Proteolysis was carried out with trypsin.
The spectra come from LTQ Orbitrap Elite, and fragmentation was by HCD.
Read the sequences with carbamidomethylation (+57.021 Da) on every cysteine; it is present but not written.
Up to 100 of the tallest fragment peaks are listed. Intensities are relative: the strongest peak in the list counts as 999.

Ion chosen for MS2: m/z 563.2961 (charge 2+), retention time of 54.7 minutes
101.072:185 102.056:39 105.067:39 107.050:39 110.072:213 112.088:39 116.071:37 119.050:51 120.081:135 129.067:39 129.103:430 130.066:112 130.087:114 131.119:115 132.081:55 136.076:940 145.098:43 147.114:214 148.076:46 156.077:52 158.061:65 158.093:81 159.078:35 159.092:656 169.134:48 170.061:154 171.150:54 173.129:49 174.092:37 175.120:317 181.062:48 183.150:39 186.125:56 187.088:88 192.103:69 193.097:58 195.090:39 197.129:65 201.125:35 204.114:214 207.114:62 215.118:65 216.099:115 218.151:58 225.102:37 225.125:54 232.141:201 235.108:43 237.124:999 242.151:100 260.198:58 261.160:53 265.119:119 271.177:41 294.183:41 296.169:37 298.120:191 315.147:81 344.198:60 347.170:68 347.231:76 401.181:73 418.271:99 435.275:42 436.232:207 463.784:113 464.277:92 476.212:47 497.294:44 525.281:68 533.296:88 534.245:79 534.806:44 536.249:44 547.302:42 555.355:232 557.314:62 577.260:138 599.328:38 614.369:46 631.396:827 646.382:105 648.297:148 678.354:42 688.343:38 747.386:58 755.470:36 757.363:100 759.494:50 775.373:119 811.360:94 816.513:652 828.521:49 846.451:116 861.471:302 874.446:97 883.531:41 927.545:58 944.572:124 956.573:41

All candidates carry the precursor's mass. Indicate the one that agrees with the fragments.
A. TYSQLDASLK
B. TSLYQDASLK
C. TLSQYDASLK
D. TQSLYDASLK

A
Counting the matched b and y ions gives 8 for A, 5 for B, 5 for C and 5 for D.

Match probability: 99%
Fragment annotation: immonium Q 101.07; y1-H2O 129.10; y1-NH3 130.09; immonium Y 136.08; y1 147.11; a2 237.12; y2 260.20; b2 265.12; y3 347.23; y4 418.27; y5 533.30; y6 646.38; y8 861.47